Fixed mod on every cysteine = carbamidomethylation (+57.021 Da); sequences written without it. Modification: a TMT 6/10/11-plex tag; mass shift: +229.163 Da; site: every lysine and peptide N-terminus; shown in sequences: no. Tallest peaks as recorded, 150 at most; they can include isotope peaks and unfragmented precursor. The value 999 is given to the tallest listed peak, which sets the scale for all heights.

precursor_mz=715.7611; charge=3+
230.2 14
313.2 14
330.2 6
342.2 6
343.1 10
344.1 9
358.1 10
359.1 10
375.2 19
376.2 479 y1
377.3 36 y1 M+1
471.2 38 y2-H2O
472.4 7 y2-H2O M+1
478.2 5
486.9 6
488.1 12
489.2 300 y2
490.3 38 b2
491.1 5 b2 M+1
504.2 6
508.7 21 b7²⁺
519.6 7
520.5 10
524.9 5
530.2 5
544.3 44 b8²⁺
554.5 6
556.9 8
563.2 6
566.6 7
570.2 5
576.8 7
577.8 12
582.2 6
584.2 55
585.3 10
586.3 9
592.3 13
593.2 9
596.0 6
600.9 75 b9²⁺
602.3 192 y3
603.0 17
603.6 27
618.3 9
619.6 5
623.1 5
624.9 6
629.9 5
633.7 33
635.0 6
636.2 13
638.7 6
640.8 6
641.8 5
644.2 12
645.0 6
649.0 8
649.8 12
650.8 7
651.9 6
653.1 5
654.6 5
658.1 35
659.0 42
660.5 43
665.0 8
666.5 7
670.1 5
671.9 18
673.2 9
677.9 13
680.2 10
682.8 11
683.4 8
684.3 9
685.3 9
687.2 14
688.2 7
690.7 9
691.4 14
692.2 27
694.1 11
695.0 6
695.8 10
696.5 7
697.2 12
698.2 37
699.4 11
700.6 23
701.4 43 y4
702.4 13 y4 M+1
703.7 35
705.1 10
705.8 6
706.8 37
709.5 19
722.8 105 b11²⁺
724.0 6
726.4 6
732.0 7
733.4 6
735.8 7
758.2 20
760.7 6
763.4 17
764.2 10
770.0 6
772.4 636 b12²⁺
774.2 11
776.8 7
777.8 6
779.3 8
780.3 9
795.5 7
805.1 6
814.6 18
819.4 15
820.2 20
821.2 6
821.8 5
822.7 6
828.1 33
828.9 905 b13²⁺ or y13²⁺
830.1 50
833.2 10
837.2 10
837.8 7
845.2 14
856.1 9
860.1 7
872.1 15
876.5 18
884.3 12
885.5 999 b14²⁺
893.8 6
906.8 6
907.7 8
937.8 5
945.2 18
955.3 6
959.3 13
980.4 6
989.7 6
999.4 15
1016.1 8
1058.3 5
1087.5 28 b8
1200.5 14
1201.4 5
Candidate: IFQNLNGALDEVILK
Assignment confidence: 0.99
Molecular formula: C93[13C]8H167N21[15N]2O27
Calculated mass: 2144.2611 Da
Share of listed intensity explained: 72%
Bond coverage: 8 of 14
Protein's organism: Mus musculus
Observed mass: 2144.261 Da

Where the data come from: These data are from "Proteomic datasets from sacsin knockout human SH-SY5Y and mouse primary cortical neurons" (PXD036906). The sample derives from Mus musculus. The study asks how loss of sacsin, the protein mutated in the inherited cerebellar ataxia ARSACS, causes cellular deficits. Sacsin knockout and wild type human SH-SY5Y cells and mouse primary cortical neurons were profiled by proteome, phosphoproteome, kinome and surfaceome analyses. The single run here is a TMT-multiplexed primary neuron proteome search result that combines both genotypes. Digestion of the proteins employed trypsin. Dissociation method: CID. Fragments were measured at unit resolution, so match them within 0.5 m/z.